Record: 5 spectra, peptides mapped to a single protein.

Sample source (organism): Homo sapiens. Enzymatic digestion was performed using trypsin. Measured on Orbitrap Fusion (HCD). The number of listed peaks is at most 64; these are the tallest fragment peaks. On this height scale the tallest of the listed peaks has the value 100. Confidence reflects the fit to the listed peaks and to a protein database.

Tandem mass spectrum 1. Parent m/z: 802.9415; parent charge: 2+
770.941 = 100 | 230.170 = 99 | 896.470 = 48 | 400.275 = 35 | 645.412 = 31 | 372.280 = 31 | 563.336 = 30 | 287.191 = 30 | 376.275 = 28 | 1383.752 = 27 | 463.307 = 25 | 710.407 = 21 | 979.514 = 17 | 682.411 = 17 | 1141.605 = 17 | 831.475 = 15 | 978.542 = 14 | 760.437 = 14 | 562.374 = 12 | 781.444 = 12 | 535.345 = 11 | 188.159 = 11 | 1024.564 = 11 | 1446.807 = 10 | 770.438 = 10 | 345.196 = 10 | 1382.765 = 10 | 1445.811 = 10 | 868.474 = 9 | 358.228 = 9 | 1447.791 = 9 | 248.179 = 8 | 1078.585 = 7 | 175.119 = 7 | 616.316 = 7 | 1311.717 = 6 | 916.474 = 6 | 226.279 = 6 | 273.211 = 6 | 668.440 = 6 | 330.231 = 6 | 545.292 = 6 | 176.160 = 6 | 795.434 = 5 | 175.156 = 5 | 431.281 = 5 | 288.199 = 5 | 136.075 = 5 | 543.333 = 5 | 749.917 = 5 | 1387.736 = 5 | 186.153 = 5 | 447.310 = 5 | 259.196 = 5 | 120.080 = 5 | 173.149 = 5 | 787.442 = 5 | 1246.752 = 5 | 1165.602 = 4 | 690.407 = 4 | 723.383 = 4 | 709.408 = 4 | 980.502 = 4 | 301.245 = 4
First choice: (tmt)-GIYFADM(ox)VSK(tmt), secure
Ions assigned: 120.080 imm. F, 136.075 imm. Y, 230.170 whole tag, 259.196 a1, 287.191 b1, 372.280 a2, 376.275 y1, 400.275 b2, 463.307 y2, 535.345 a3, 562.374 y3, 563.336 b3, 645.412 y4-CH4SO, 682.411 a4, 709.408 y4, 710.407 b4, 760.437 y5-CH4SO, 770.941 p-CH4SO++, 781.444 b5, 831.475 y6-CH4SO, 868.474 a6, 896.470 b6, 978.542 y7-CH4SO, 1141.605 y8-CH4SO, 1165.602 b9-CH4SO

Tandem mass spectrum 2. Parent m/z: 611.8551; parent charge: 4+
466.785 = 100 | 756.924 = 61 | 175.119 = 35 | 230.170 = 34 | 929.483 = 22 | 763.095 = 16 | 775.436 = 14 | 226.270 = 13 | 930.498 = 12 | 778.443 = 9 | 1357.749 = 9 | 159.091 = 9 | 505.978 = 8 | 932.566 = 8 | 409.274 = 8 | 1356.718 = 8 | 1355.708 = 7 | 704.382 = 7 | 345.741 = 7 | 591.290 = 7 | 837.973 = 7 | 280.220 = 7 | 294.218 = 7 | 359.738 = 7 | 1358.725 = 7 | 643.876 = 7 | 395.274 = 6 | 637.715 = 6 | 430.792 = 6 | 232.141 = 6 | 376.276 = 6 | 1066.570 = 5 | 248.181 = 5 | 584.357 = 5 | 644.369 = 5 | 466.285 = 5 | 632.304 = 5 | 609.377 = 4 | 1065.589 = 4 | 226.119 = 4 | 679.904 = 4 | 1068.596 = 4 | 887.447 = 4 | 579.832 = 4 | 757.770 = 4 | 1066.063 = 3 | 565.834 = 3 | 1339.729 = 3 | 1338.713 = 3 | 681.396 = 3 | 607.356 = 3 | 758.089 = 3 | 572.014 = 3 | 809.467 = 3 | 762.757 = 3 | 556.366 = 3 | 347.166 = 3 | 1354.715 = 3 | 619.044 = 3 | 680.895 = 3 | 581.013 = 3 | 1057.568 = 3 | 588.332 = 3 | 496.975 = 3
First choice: (tmt)-K(tmt)MVDPEK(tmt)PQLGMIDR, secure
Ions assigned: 175.119 y1, 226.119 int. PQ, 230.170 whole tag, 294.218 b1++, 359.738 b2++, 409.274 b3++, 466.785 b4++, 505.978 b7+++, 579.832 b6++, 581.013 b9+++, 584.357 int. PEK(tmt), 591.290 y5, 607.356 p-H2O++++, 637.715 b11+++, 643.876 y9++, 681.396 b12+++, 704.382 y6, 756.924 y11++, 809.467 int. PEK(tmt)PQ, 929.483 y8, 932.566 b4

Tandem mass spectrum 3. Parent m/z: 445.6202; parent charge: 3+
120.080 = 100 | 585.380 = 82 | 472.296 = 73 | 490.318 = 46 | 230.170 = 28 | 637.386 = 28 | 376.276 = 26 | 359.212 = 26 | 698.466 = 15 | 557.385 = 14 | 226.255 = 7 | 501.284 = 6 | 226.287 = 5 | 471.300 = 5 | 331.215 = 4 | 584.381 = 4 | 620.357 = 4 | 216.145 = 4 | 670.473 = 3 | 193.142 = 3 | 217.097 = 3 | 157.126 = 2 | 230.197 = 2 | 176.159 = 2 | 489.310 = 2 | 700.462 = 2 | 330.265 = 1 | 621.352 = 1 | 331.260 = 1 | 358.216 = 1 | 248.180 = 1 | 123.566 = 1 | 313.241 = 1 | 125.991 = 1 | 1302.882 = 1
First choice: (tmt)-ELLIFNK(tmt), secure
Ions assigned: 120.080 imm. F, 230.170 whole tag, 331.215 a1, 359.212 b1, 376.276 y1, 472.296 b2, 490.318 y2, 557.385 a3, 585.380 b3, 620.357 y3-NH3, 637.386 y3, 670.473 a4, 698.466 b4

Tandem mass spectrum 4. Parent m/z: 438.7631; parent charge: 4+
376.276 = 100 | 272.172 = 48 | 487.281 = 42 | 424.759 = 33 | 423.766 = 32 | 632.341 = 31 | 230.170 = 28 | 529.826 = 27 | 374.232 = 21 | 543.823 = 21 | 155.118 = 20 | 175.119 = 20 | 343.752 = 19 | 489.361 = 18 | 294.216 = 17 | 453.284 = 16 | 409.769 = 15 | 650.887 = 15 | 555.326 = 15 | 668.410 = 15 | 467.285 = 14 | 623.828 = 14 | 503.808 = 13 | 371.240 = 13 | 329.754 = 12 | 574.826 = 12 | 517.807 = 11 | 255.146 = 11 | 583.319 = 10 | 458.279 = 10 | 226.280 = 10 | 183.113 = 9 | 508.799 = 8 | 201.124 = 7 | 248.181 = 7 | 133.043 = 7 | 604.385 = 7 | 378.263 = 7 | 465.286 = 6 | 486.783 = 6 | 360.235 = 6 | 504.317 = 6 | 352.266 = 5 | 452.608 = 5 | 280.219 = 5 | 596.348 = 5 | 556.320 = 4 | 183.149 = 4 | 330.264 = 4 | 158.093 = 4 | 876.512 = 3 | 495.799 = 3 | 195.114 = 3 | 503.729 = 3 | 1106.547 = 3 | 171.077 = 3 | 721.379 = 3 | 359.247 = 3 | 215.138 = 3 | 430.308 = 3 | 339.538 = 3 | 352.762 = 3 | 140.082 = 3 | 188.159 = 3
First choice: (tmt)-K(tmt)VC(cam)STNDLK(tmt), secure
Ions assigned: 133.043 imm. C(cam), 230.170 whole tag, 294.216 b1++, 343.752 b2++, 359.247 y1-NH3, 376.276 y1, 423.766 b3++, 458.279 b4-H2O++, 467.285 b4++, 489.361 y2, 508.799 b5-H2O++, 517.807 b5++, 574.826 b6++, 604.385 y3, 623.828 b7-NH3++, 632.341 b7++, 876.512 p++

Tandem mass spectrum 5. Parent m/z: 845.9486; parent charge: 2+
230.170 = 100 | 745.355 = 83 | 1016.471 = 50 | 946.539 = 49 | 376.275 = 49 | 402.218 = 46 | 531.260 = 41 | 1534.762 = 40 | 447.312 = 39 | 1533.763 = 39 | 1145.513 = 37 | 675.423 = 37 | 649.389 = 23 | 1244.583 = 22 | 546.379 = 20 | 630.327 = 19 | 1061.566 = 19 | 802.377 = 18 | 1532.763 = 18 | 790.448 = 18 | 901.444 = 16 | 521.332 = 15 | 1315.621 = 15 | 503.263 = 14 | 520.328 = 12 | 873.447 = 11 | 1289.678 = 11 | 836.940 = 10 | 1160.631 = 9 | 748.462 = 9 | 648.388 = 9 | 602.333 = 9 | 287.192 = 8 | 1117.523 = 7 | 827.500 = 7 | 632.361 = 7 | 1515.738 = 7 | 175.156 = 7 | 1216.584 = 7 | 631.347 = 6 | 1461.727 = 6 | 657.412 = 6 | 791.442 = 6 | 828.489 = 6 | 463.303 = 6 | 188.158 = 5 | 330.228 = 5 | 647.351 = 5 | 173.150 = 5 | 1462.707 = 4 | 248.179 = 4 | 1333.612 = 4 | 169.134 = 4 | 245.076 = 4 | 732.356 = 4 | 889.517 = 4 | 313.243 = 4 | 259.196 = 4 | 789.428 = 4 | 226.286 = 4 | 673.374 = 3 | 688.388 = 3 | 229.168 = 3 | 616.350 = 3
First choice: (tmt)-GDEVDGVDEVAK(tmt), secure
Ions assigned: 230.170 whole tag, 245.076 int. DE, 259.196 a1, 287.192 b1, 376.275 y1, 402.218 b2, 447.312 y2, 503.263 a3, 531.260 b3, 546.379 y3, 602.333 a4, 630.327 b4, 657.412 y4-H2O, 675.423 y4, 745.355 b5, 790.448 y5, 802.377 b6, 836.940 p-H2O++, 873.447 a7, 889.517 y6, 901.444 b7, 946.539 y7, 1016.471 b8, 1061.566 y8, 1117.523 a9, 1145.513 b9, 1160.631 y9, 1216.584 a10, 1244.583 b10, 1289.678 y10, 1315.621 b11

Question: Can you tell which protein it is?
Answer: Poly [ADP-ribose] polymerase 1 (PARP1, P09874).

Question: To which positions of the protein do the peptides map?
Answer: KMVDPEKPQLGMIDR (142-156), GDEVDGVDEVAK (210-221), KVCSTNDLK (254-262), ELLIFNK (263-269), GIYFADMVSK (894-903).

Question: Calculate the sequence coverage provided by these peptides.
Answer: Covered residues: 53/1014 (5%).